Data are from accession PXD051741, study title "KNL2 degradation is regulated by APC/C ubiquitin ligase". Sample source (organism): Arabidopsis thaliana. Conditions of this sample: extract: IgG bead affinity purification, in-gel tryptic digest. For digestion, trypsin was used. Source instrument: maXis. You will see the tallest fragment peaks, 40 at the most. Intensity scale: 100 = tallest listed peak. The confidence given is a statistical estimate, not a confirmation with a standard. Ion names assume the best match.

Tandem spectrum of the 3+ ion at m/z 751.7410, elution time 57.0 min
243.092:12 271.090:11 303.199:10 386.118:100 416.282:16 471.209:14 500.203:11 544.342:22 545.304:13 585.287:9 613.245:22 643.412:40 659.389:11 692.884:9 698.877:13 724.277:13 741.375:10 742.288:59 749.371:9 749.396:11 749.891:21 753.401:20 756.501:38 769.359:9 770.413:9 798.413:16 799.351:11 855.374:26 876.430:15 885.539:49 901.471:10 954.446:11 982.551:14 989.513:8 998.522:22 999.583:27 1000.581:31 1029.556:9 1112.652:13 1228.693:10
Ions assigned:
| m/z | ion |
|---|---|
| 998.522 | b10 |
| 545.304 | y5 |
| 901.471 | y8 |
| 770.413 | b8 |
Proposed peptide: VVGESQGIIDLLQNEIGVDVR, about even
Precursor neutral mass: 2252.201 Da